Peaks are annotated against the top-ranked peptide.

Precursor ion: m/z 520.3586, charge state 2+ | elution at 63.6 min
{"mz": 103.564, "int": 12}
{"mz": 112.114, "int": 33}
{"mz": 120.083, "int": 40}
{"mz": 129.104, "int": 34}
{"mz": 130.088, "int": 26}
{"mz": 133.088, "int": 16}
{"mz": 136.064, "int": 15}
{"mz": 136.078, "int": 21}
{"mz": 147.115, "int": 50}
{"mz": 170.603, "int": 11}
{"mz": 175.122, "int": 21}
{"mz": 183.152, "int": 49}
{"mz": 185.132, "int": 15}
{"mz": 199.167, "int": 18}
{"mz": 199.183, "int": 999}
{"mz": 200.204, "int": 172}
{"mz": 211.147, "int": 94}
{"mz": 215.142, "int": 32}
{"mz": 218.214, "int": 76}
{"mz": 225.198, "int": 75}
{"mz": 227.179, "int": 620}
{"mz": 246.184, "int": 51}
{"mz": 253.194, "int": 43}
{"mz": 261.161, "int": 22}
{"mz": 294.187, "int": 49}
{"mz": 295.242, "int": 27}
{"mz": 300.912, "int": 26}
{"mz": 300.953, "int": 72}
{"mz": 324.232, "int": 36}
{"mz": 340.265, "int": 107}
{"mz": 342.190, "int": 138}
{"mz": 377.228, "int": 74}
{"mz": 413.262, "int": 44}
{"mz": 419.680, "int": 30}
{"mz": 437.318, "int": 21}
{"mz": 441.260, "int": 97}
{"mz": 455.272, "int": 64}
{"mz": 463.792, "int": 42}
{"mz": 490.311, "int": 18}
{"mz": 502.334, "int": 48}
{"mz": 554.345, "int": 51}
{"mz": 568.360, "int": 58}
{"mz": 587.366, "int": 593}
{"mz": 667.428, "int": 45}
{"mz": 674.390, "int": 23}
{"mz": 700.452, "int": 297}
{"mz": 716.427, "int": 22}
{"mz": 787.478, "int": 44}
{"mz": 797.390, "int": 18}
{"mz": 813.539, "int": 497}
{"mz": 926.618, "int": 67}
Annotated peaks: y1 147.115 | y2 246.184 | y3 377.228 | y4 490.311 | y5 587.366 | y5++ 294.187 | y6 700.452 | y7 813.539 | y8 926.618 | b2 227.179 | b3 340.265 | y1-H2O 129.104 | y1-NH3 130.088 | a2 199.183 | internal LP-CO 183.152 | internal LP 211.147 | internal ILP 324.232 | internal PLM 342.190 | internal LILP 437.318 | internal PLMV 441.260 | internal LPLM 455.272
Candidate peptides:
- LLILPLMVK: high
Modifications: none; Formula: C51H94N10O10S; Monoisotopic mass: 1038.6875 Da; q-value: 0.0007; Measured neutral mass: 1038.703 Da

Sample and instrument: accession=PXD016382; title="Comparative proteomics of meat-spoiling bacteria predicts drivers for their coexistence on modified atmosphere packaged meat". The sample: material: bacterial cells; medium: meat simulation medium; time: exponential growth phase. The digestion used trypsin. Spectra were acquired by HCD fragmentation; the instrument was Q Exactive HF-X.